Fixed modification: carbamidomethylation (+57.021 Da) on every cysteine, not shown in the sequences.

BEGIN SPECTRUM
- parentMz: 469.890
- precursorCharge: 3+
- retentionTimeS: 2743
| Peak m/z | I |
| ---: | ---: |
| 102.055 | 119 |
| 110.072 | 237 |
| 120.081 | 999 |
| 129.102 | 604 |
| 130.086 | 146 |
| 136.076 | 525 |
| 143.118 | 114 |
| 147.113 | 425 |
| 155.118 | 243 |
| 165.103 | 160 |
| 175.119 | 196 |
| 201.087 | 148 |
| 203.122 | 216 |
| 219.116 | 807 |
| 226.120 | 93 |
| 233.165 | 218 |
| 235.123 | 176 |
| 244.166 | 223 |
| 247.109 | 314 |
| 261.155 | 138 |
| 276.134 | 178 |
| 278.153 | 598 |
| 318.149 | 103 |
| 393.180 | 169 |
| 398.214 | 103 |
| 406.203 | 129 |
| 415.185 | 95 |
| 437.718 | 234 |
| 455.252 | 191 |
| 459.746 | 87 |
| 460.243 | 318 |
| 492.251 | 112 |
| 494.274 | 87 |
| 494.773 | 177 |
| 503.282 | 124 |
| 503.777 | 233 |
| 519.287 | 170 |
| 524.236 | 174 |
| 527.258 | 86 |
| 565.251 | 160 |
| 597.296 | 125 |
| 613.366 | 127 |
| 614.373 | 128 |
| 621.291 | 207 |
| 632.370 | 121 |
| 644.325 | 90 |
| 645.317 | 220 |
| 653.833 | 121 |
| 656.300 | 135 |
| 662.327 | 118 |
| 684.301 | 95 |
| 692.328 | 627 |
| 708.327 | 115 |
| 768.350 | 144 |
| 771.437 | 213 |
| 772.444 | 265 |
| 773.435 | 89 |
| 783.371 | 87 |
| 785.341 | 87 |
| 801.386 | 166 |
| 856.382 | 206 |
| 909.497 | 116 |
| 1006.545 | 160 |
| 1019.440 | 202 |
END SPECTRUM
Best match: IFQYAEEEHNK 99%
Mods: none; Molecular formula: C63H90N16O21; Theoretical neutral mass: 1406.6466 Da; Intensity explained: 31%; Backbone bonds with an ion: 7 of 10; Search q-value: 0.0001; Order not shown by the fragments: I1-Q3, H9-N10
Fragment assignments: 147.113 [y_1], 398.214 [y_3], 527.258 [y_4], 656.300 [y_5], 785.341 [y_6], 856.382 [y_7], 1019.440 [y_8], 129.102 [y_1-18], 130.086 [y_1-17], 565.251 [b_9-18^2+], 233.165 [a_2], 102.055 [imm. E], 110.072 [imm. H], 120.081 [imm. F], 136.076 [imm. Y]

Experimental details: Proteolysis: trypsin. Fragmentation method: HCD.